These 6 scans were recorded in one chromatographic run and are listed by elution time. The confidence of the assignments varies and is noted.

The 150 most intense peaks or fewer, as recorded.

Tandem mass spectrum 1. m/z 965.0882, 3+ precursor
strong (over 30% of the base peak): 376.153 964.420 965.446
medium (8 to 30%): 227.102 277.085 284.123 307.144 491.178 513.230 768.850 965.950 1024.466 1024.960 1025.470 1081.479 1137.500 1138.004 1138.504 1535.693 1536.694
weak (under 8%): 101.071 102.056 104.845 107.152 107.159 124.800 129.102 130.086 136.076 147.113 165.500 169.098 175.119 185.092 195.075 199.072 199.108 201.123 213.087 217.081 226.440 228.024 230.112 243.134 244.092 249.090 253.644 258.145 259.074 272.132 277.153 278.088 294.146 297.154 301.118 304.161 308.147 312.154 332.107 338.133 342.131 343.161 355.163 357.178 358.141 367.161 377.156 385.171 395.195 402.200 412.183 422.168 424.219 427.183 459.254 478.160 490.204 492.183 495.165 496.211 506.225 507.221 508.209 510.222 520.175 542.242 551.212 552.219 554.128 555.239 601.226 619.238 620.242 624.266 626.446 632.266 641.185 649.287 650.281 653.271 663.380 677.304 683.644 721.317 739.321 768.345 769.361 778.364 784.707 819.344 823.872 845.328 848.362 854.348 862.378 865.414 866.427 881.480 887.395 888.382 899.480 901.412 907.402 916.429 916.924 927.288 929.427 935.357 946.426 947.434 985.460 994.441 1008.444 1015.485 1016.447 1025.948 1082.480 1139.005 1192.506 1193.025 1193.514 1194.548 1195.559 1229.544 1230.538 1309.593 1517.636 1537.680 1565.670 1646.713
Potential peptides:
#1 M[+15.9949]EVDQPEPADTQPEDISESKVEDC[+57.0215]K as its M+1 isotope: 99%
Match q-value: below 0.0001
Fragment matches:
101.071 imm Q
102.056 imm E
129.102 y1-H2O
130.086 y1-NH3
147.113 y1
169.098 internal PA
199.072 internal DT-H2O
199.108 internal PE-CO
201.123 internal IS
213.087 b2-CH4SO
217.081 internal DT
227.102 internal PE
230.112 internal TQ
244.092 internal DQ
249.090 a2
259.074 b2-H2O
277.085 b2
278.088 b2 M+1
284.123 internal PAD
307.144 y2
308.147 y2 M+1
312.154 b3-CH4SO
342.131 internal PED
343.161 internal VDQ
355.163 internal QPE
358.141 b3-H2O
376.153 b3
377.156 b3 M+1
385.171 internal PADT
395.195 internal PEPA
422.168 y3
427.183 b4-CH4SO
491.178 b4
492.183 b4 M+1
510.222 internal PEPAD
513.230 internal PADTQ
542.242 internal PEDIS
551.212 y4
552.219 y4 M+1
555.239 b5-CH4SO
601.226 b5-H2O
619.238 b5
620.242 b5 M+1
632.266 y5-H2O
650.281 y5
768.345 y13²⁺
768.850 y13²⁺ M+1
778.364 y6
823.872 y14-NH3²⁺
845.328 b7
865.414 y7
994.441 y8
1024.466 y18²⁺
1024.960 y18²⁺ M+1
1025.470 y18²⁺ M+2
1081.479 y9
1082.480 y9 M+1
1137.500 y20²⁺
1138.004 y20²⁺ M+1
1138.504 y20²⁺ M+2
1139.005 y20²⁺ M+3
1193.025 y21-NH3²⁺
1194.548 y10
1195.559 y10 M+1
1309.593 y11
1535.693 y13
1536.694 y13 M+1
1565.670 b14-H2O
1646.713 y14-NH3

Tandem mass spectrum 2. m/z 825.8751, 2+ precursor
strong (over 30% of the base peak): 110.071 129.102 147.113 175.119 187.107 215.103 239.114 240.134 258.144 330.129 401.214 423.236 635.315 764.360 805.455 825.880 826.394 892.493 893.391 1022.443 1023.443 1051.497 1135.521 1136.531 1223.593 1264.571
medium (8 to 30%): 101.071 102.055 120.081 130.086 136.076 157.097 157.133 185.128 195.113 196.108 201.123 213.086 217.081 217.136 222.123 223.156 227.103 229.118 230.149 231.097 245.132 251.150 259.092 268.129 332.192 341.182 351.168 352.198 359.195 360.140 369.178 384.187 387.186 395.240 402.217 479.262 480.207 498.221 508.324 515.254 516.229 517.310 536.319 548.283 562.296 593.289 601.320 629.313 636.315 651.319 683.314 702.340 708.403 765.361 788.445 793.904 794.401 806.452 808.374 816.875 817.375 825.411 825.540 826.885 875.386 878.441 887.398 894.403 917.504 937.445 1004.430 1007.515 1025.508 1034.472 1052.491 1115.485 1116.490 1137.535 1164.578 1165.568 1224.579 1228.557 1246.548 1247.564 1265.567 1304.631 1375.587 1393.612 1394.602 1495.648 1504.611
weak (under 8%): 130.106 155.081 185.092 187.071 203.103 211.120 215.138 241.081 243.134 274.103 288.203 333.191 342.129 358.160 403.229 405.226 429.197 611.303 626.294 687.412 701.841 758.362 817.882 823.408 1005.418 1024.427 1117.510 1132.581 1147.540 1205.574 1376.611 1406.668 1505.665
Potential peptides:
#1 [+27.9949]-KTEELEEESFPER: 65%
#2 K[+27.9949]TEELEEESFPER: 20%
#3 KT[+27.9949]EELEEESFPER: 5%
These differ only in where the modification sits.
Fragment matches, taking the likeliest candidate:
102.055 imm E
120.081 imm F
129.102 a1
130.106 a1 M+1
157.097 b1
175.119 y1
203.103 internal TE-CO
213.086 internal TE-H2O
215.138 internal EL-CO
217.081 internal ES
227.103 internal PE
230.149 a2
231.097 internal TE
240.134 b2-H2O
241.081 internal EE-H2O
243.134 internal EL
258.144 b2
259.092 internal EE
342.129 internal TEE-H2O
359.195 a3
360.140 internal TEE
369.178 b3-H2O
384.187 y3-NH3
387.186 b3
401.214 y3
402.217 y3 M+1
498.221 b4-H2O
516.229 b4
548.283 y4
601.320 a5
611.303 b5-H2O
629.313 b5
635.315 y5
636.315 y5 M+1
758.362 b6
764.360 y6
765.361 y6 M+1
816.875 precursor-H2O²⁺
817.375 precursor-H2O²⁺ M+1
817.882 precursor-H2O²⁺ M+2
825.880 precursor²⁺
875.386 y7-H2O
887.398 b7
893.391 y7
1004.430 y8-H2O
1005.418 y8-NH3
1022.443 y8
1023.443 y8 M+1
1117.510 y9-H2O
1135.521 y9
1136.531 y9 M+1
1137.535 y9 M+2
1246.548 y10-H2O
1264.571 y10
1265.567 y10 M+1
1375.587 y11-H2O
1393.612 y11

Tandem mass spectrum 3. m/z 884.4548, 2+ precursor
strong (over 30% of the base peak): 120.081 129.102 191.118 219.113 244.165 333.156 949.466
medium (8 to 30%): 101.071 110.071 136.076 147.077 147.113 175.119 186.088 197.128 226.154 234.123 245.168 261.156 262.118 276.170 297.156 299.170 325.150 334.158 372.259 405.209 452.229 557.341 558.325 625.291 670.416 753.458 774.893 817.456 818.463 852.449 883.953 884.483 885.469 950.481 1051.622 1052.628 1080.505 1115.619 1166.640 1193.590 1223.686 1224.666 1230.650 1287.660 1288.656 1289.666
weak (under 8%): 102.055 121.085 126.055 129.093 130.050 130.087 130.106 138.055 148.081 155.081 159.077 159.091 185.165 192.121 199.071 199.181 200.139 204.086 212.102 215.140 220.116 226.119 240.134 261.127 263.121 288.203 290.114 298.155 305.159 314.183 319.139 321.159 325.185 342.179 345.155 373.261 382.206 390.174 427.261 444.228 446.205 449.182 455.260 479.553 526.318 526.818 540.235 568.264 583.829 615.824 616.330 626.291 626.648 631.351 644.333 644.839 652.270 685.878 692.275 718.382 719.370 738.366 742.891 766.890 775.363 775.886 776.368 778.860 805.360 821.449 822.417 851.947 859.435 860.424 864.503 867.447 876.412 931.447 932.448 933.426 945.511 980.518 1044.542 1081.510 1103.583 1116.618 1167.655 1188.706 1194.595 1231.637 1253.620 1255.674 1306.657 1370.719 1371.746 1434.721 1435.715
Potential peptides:
#1 AFNFGN[+0.9840]GLQM[+15.9949]LGQKPK as its M+1 isotope: 90%
Fragment matches:
101.071 imm Q
120.081 imm F
121.085 imm F M+1
129.102 y1-H2O
130.087 y1-NH3
130.106 y1-H2O M+1
147.113 y1
191.118 a2
192.121 a2 M+1
219.113 b2
220.116 b2 M+1
226.154 y2-H2O
244.165 y2
245.168 y2 M+1
299.170 internal GLQ
305.159 a3
314.183 internal GQK
319.139 internal NFG
333.156 b3
334.158 b3 M+1
372.259 y3
373.261 y3 M+1
446.205 internal GLQM[+15.9949]
526.318 y10-CH4SO²⁺
526.818 y10-CH4SO²⁺ M+1
557.341 y5
558.325 y10²⁺
583.829 y11-CH4SO²⁺
615.824 y11²⁺
616.330 y11²⁺ M+1
644.333 y12²⁺
644.839 y12²⁺ M+1
652.270 b6
670.416 y6
692.275 b7-NH3
742.891 y14-CH4SO²⁺
753.458 y7-CH4SO
774.893 y14²⁺
805.360 b8-NH3
817.456 y7
818.463 y7 M+1
851.947 precursor-CH4SO²⁺
852.449 precursor-CH4SO²⁺ M+1
933.426 b9-NH3
945.511 y8
1051.622 y10-CH4SO
1052.628 y10-CH4SO M+1
1115.619 y10
1116.618 y10 M+1
1230.650 y11
1287.660 y12
1288.656 y12 M+1
1289.666 y12 M+2
1434.721 y13
1435.715 y13 M+1

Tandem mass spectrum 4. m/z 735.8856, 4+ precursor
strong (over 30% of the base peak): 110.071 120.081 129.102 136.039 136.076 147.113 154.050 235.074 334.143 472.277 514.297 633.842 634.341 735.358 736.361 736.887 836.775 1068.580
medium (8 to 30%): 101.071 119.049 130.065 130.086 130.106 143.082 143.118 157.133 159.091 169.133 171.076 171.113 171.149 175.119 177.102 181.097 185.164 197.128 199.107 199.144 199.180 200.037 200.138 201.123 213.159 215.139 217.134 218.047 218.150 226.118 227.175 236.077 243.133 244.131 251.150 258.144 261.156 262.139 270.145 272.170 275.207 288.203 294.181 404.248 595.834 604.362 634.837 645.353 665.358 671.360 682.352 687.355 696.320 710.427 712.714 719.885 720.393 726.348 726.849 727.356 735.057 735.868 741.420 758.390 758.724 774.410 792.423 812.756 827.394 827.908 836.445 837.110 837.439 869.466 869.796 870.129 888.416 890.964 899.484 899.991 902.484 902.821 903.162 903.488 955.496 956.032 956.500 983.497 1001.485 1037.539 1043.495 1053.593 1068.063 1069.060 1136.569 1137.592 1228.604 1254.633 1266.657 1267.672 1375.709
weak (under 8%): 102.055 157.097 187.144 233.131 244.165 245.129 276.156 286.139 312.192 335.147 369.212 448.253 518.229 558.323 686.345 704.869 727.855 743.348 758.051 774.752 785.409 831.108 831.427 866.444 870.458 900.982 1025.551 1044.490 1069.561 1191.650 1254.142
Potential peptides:
#1 SM[+15.9949]VVADSVSHITQHLQHQALHSISVAK as its M+1 isotope: 99%
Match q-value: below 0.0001
Fragment matches:
101.071 imm Q
110.071 imm H
129.102 y1-H2O
130.086 y1-NH3
130.106 y1-H2O M+1
147.113 y1
171.076 b2-CH4SO
200.138 y2-H2O
201.123 y2-NH3
218.150 y2
235.074 b2
236.077 b2 M+1
258.144 internal SVA
270.145 b3-CH4SO
286.139 internal VAD
334.143 b3
335.147 b3 M+1
369.212 b4-CH4SO
404.248 y4
595.834 y11²⁺
604.362 y6
741.420 y7
774.410 y21³⁺
812.756 y22³⁺
836.445 y23³⁺
836.775 y23³⁺ M+1
837.110 y23³⁺ M+2
837.439 y23³⁺ M+3
869.466 y24³⁺
869.796 y24³⁺ M+1
870.129 y24³⁺ M+2
870.458 y24³⁺ M+3
890.964 y16-NH3²⁺
899.484 y16²⁺
899.991 y16²⁺ M+1
902.484 y25³⁺
902.821 y25³⁺ M+1
903.162 y25³⁺ M+2
956.032 y17²⁺
1043.495 b19²⁺
1053.593 y10
1068.063 y19²⁺
1254.142 y23²⁺
1254.633 y23²⁺ M+1

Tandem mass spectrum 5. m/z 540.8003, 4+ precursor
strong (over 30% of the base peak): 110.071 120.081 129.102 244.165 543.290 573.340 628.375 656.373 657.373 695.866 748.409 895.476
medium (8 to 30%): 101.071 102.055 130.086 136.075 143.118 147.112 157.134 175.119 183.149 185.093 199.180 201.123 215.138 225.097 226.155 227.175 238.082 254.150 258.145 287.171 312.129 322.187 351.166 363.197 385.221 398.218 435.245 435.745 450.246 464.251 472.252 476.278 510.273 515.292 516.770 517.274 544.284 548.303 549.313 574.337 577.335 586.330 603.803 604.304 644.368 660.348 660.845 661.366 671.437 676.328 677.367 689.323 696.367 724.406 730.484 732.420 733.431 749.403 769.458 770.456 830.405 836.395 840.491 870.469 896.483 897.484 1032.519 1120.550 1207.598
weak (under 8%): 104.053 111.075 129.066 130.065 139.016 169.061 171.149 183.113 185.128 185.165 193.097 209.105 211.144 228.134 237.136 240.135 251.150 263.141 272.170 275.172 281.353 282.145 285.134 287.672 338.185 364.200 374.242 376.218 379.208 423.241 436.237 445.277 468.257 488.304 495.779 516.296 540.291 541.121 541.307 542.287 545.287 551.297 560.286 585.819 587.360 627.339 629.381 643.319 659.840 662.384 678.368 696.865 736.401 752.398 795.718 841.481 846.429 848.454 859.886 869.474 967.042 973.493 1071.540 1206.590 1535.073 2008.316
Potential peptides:
#1 RLDSALLALSSHFAQVQFR as its M+1 isotope: 99%
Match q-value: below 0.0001
Fragment matches:
101.071 imm Q
110.071 imm H
111.075 imm H M+1
120.081 imm F
157.134 internal AL-CO
175.119 y1
183.113 internal LS-H2O
185.128 internal AL
199.180 internal LL-CO
201.123 internal LS
225.097 internal SH
227.175 internal LL
228.134 internal QV
263.141 b5-H2O²⁺
285.134 internal HF
312.129 internal SSH
322.187 y2
385.221 b3
450.246 y3
464.251 y12³⁺
472.252 b4
515.292 a5
516.296 a5 M+1
516.770 y8²⁺
517.274 y8²⁺ M+1
543.290 b5
549.313 y4
560.286 y9²⁺
603.803 y10²⁺
604.304 y10²⁺ M+1
628.375 a6
629.381 a6 M+1
656.373 b6
657.373 b6 M+1
660.348 y11²⁺
660.845 y11²⁺ M+1
677.367 y5
678.368 y5 M+1
695.866 y12²⁺
696.367 y12²⁺ M+1
696.865 y12²⁺ M+2
748.409 y6
752.398 y13²⁺
769.458 b7
770.456 b7 M+1
840.491 b8
895.476 y7
896.483 y7 M+1
897.484 y7 M+2
1032.519 y8
1206.590 y10
1207.598 y10 M+1

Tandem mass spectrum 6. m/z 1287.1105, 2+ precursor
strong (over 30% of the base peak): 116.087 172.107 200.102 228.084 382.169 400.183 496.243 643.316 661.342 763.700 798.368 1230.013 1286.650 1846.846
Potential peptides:
#1 QAAELFLDTVSTFTSYELMDYK as its M+1 isotope: 60%
Fragment matches:
172.107 a2
200.102 b2
382.169 b4-H2O
400.183 b4
496.243 b5-NH3
643.316 b6-NH3
798.368 y6

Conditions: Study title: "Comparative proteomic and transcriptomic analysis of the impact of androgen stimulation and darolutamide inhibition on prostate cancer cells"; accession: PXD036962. The sample derives from Homo sapiens. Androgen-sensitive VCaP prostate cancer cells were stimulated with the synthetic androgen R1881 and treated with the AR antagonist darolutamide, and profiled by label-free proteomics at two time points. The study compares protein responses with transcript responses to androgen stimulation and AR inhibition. Sample conditions: strain: VCaP; material: prostate cancer cell line. Proteins were subjected to digestion with trypsin. The spectra come from Q Exactive Plus, and fragmentation was by HCD.